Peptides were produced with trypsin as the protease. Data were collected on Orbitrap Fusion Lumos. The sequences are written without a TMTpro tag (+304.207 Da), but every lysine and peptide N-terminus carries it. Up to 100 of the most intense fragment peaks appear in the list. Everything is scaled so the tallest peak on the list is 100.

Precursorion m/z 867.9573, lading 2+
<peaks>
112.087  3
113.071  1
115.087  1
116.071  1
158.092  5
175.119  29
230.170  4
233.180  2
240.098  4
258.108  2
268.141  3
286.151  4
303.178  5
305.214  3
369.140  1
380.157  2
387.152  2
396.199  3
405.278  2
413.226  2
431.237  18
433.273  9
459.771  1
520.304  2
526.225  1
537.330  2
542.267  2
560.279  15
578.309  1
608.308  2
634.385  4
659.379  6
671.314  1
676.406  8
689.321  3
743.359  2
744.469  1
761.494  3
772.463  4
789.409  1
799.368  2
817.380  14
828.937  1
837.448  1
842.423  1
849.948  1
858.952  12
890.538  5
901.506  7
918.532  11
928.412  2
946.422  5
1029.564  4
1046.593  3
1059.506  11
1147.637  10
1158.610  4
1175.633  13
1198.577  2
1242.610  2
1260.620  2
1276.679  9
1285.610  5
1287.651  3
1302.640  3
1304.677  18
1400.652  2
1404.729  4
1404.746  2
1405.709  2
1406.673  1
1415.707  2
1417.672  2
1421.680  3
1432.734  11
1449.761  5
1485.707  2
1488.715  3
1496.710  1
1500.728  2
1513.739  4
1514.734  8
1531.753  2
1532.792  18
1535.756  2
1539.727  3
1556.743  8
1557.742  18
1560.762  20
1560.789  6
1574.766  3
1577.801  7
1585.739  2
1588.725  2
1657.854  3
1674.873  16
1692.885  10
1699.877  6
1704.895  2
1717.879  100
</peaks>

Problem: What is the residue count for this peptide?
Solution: A total of 11 residues.

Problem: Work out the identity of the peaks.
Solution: 175.119 (y1) | 303.178 (y2) | 431.237 (y3) | 560.279 (y4) | 689.321 (y5) | 817.380 (y6) | 946.422 (y7) | 1059.506 (y8) | 608.308 (y9++) | 1302.640 (y10) | 433.273 (b1) | 520.304 (b2) | 676.406 (b3) | 918.532 (b5) | 459.771 (b5++) | 1046.593 (b6) | 1175.633 (b7) | 1304.677 (b8) | 1432.734 (b9) | 1560.789 (b10) | 158.092 (y1-NH3) | 286.151 (y2-NH3) | 413.226 (y3-H2O) | 542.267 (y4-H2O) | 671.314 (y5-H2O) | 799.368 (y6-H2O) | 928.412 (y7-H2O) | 1198.577 (y9-NH3) | 1285.610 (y10-NH3) | 659.379 (b3-NH3) | 772.463 (b4-NH3) | 901.506 (b5-NH3) | 1029.564 (b6-NH3) | 1158.610 (b7-NH3) | 1287.651 (b8-NH3) | 1415.707 (b9-NH3) | 405.278 (a1) | 890.538 (a5) | 1147.637 (a7) | 1276.679 (a8) | 1404.746 (a9) | 1532.792 (a10) | 858.952 (precursor-H2O++) | 240.098 (int. EQ-H2O) | 258.108 (int. EQ) | 369.140 (int. EQE-H2O) | 387.152 (int. EQE) | 112.087 (imm R-NH3) | 305.214 (whole tag)

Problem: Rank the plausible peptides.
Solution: {"QSRLEQEEQQR": "99%"}

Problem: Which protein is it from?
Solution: Mitochondrial import inner membrane translocase subunit TIM50 (Timm50, Q9D880), residues 315 to 325.

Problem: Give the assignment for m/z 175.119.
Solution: m/z 175.119 is y1: the last residue (R), charge 1+.

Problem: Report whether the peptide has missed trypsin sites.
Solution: Missed after R3; count 1.

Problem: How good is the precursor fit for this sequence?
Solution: The calculated m/z equals 867.9563; accordingly, the error equals +1.1 ppm.